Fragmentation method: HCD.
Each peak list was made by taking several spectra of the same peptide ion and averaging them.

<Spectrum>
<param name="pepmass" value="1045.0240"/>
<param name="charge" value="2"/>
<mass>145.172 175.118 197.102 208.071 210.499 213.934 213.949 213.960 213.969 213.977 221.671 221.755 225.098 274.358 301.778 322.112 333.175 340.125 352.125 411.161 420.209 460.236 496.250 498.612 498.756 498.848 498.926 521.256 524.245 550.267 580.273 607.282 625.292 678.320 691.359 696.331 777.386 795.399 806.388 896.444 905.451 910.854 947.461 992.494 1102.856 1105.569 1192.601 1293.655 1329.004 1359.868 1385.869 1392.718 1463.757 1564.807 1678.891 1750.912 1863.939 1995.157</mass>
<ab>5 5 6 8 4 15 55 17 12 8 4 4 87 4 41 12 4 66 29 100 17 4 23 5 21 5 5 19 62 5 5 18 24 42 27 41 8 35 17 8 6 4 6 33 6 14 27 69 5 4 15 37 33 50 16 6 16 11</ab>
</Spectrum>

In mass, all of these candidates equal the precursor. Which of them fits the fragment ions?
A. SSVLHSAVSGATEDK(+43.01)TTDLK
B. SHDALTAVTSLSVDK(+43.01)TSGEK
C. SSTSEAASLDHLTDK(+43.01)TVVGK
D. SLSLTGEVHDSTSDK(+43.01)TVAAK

Option B.

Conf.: firm
Ions assigned: 197.102 = a2; 225.098 = b2; 322.112 = b3-H2O; 333.175 = y3; 340.125 = b3; 411.161 = b4; 420.209 = y4; 496.250 = a5; 521.256 = y5; 524.245 = b5; 607.282 = b6-H2O; 625.292 = b6; 678.320 = b7-H2O; 696.331 = b7; 777.386 = b8-H2O; 795.399 = b8; 896.444 = b9; 992.494 = y19-H2O^2; 1678.891 = y16